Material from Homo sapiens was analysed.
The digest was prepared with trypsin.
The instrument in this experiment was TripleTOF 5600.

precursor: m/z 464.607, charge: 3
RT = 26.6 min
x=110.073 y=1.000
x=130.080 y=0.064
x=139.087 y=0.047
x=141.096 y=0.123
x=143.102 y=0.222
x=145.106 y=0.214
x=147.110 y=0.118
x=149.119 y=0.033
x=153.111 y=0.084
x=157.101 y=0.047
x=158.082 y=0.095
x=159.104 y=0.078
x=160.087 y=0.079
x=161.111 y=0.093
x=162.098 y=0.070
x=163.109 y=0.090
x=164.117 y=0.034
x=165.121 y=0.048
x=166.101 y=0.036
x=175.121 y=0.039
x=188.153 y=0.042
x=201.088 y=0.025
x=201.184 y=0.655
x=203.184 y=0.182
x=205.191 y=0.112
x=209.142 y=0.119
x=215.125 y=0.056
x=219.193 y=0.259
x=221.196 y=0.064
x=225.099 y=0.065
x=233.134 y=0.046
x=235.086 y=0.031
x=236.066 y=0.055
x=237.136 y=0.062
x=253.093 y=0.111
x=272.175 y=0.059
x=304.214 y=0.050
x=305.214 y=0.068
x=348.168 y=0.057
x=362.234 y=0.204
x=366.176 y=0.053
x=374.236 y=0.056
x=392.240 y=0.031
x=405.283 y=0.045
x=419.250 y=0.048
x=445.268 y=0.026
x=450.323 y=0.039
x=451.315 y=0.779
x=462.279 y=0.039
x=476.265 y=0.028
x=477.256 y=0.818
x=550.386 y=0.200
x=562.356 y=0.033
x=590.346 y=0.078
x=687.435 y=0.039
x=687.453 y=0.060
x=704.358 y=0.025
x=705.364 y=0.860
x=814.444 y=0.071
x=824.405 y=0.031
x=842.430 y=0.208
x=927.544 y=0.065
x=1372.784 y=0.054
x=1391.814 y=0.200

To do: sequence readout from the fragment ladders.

Converting the precursor at m/z 464.607 (3+) to neutral mass gives 1390.799 Da.

The y ions, taken from the C-terminus, build up from water plus a proton (19.018):
y1 451.315: +432.297 = K(+304.21)
y2 550.386: +99.071 = V
y3 687.453: +137.067 = H
From: last y ion; to: whole peptide (MH+); difference: 704.35 = residues left unassigned

b-ion series, N-terminus onward, starting at 1.007 (a proton):
b1 362.234: +361.227 = G with the terminal +304.21
b2 477.256: +115.022 = D
b3 590.346: +113.090 = L/I
b4 705.364: +115.018 = D
b5 842.430: +137.066 = H
Remainder from the last b ion to MH+ minus water: 531.37 = a mass that would fit K(+304.21) + V

matched_peptide = (+304.21)-GDIDHVK(+304.21); calculated_mass = 1390.803 Da. The ladders do not distinguish L from I.

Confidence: 0.99
Ion assignments: 451.315 y1 | 550.386 y2 | 687.453 y3 | 362.234 b1 | 477.256 b2 | 590.346 b3 | 705.364 b4 | 842.430 b5 | 824.405 b5-H2O | 562.356 a3 | 1391.814 prec | 225.099 internal DH-CO | 237.136 internal HV | 253.093 internal DH | 366.176 internal IDH | 110.073 imm H | 305.214 intact tag